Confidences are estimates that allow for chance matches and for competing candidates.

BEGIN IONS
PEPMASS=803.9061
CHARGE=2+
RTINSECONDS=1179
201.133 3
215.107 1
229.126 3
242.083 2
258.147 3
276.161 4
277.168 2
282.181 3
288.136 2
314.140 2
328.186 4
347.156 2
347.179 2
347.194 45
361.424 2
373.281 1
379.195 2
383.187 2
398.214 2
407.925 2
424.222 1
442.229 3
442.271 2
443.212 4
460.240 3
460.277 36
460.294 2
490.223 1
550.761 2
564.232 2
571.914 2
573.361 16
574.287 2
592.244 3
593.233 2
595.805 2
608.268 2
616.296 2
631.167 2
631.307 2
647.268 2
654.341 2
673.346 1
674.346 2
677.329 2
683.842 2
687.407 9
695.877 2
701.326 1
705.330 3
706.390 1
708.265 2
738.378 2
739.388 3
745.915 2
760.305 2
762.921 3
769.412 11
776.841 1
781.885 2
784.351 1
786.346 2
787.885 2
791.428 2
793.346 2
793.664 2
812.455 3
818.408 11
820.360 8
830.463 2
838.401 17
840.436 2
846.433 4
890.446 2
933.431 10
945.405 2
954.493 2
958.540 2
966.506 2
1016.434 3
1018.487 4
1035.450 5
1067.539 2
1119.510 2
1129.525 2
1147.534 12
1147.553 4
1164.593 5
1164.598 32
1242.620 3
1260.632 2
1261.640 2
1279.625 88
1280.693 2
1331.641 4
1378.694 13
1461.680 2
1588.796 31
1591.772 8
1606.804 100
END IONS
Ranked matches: {"EVVDPTKC(+47.98)NLLAEK": "90%"}
Monoisotopic mass: 1605.7920 Da; Mass error: +3.5 ppm; Bond coverage: 12 of 13; From protein: Alpha-2-HS-glycoprotein (AHSG, P12763); Residues: 212-225; Protein's organism: Bos taurus; Observed mass: 1605.798 Da; Order taken from the database: E13-K14
Assigned peaks: 276.161: y2, 347.194: y3, 460.277: y4, 573.361: y5, 687.407: y6, 838.401: y7, 966.506: y8, 1067.539: y9, 1164.593: y10, 1279.625: y11, 1378.694: y12, 739.388: y13^2, 328.186: b3, 443.212: b4, 769.412: b7, 1147.534: b10, 1260.632: b11, 1331.641: b12, 258.147: y2-H2O, 442.271: y4-H2O, 1147.553: y10-NH3, 574.287: y10-NH3^2, 631.307: y11-H2O^2, 1016.434: b9-H2O, 1129.525: b10-H2O, 1242.620: b11-H2O, 1606.804: parent, 442.229: int. DPTK, 592.244: int. PTKC(+47.98)N, 705.330: int. PTKC(+47.98)NL, 1261.640: b11 13C

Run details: Digestion of the proteins employed trypsin. The instrument in this experiment was timsTOF Pro.